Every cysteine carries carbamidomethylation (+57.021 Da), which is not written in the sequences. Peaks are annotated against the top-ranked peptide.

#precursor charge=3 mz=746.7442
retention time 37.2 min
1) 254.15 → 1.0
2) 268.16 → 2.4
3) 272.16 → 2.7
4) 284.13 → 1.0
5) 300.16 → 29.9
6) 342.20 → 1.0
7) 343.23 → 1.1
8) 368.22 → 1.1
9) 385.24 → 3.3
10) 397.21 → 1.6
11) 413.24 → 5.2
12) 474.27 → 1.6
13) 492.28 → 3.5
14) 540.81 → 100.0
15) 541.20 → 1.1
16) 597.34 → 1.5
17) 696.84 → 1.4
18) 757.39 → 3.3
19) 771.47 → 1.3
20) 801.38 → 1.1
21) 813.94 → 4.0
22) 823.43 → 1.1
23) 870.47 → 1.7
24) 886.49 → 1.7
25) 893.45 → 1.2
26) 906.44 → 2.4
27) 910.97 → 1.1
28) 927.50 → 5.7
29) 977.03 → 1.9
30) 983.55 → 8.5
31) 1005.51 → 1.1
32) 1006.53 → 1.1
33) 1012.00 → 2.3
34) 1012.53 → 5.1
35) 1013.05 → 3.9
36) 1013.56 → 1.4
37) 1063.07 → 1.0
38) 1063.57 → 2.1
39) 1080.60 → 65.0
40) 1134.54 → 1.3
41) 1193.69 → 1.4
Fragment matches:
y3 343.23
y4 474.27
y7 801.38
y14²⁺ 757.39
y15²⁺ 813.94
y16²⁺ 870.47
y17²⁺ 927.50
y18²⁺ 977.03
y19²⁺ 1012.53
y20²⁺ 1063.07
b4 385.24
b3-H2O 268.16
y20²⁺+i 1063.57
Match: LTAVNLLAEVTGRVPDDMPVK
Chance of being right: 90%
Other candidates: none
Formula: C98H168N26O31S | Calculated mass: 2237.2090 Da | Mass error: +0.8 ppm | Share of listed intensity explained: 12% | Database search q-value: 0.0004 | From protein: General secretion pathway protein L (MXAN_2504, Q1D9F0) | Organism: Myxococcus xanthus | Observed mass: 2237.211 Da
Apparently also in the isolation window: ADLLPPDEVAALLR, charge 2, m/z 746.92; its peaks: b3 300.16, b4 413.24, y7 771.47, y9 983.55, y10 1080.60, y11 1193.69

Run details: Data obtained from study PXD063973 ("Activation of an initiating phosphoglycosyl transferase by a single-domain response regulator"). The material is from Myxococcus xanthus DK 1622. The study asks how the phosphorylated single-domain response regulator EpsW activates exopolysaccharide biosynthesis in Myxococcus xanthus. It compares whole-cell proteomes of an epsW deletion mutant and wild type, and uses MiniTurbo proximity labelling (mTurbo-EpsW versus an sfGFP-mTurbo control) in wild type, difE and difD difG mutant backgrounds to find EpsW interaction partners. Conditions of this sample: strain: DK1622 background; material: cells. Protein digestion was performed with trypsin. Spectra were recorded on Orbitrap Exploris 480 using HCD fragmentation.